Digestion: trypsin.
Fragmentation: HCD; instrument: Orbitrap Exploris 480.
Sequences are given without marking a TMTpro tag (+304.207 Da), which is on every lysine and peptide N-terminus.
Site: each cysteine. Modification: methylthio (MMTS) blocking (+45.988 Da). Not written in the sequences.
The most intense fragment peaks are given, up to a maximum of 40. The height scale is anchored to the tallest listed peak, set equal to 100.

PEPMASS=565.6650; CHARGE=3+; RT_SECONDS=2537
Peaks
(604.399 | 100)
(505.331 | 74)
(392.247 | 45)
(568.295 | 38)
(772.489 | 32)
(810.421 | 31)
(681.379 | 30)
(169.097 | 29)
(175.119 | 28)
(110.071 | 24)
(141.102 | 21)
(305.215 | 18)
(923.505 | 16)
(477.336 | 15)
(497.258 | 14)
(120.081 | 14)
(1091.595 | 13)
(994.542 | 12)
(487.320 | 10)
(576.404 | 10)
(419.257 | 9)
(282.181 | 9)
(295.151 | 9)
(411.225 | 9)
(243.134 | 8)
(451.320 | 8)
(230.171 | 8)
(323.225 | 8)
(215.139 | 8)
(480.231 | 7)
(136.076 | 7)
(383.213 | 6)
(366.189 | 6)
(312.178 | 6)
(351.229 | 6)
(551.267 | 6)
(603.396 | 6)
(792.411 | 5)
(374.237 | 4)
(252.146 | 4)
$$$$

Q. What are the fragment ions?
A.
y1+ +R	175.119
y2+ +H	312.178
y3+ +A	383.213
y4+ +N	497.258
y5+ +A	568.295
y6+ +I	681.379
y7+ +E	810.421
y8+ +L	923.505
y9+ +A	994.542
y10+ +P	1091.595
b1+ +S	392.247
b2+ +I	505.331
b3+ +V	604.399
b5+ +PA	772.489
y2-NH3+	295.151
y3-NH3+	366.189
y4-NH3+	480.231
y5-NH3+	551.267
y7-H2O+	792.411
b2-H2O+	487.320
a2+	477.336
a3+	576.404
int. PA-CO	141.102
int. PA	169.097
int. LE-CO	215.139
int. LE	243.134
int. PAL	282.181
int. PALE	411.225
imm H	110.071
cleaved tag	305.215

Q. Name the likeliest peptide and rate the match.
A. SIVPALEIANAHR [99%]

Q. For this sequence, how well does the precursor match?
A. The calculated value is m/z 565.6673, and the resulting error is -4.0 ppm.